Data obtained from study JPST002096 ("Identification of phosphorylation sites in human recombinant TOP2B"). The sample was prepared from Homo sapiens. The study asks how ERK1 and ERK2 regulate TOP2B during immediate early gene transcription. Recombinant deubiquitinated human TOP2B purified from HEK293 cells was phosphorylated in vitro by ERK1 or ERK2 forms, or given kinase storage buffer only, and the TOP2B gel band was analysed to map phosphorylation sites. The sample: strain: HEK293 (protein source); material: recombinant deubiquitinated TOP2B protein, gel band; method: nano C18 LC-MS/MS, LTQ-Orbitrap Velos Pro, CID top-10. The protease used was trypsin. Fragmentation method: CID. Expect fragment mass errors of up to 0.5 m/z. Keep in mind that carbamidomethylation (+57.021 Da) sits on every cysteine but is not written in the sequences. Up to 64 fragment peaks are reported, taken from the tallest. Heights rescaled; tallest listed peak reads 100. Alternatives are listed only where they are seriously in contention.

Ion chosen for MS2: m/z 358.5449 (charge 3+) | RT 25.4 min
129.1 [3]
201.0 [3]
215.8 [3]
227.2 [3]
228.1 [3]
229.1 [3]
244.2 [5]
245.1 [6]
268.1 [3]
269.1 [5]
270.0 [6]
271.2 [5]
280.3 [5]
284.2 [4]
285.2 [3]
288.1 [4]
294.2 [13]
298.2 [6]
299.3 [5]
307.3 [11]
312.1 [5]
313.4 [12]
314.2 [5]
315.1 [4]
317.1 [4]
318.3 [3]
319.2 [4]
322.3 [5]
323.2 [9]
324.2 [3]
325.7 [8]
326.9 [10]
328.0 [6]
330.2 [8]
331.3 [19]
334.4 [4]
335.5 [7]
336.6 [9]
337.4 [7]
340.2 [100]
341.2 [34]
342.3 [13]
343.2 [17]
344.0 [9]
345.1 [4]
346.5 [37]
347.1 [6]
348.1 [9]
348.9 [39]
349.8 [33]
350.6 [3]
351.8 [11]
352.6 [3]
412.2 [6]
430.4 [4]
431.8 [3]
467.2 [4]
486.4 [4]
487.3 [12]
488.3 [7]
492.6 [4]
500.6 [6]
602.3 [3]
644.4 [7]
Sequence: not identified
Neutral mass: 1072.613 Da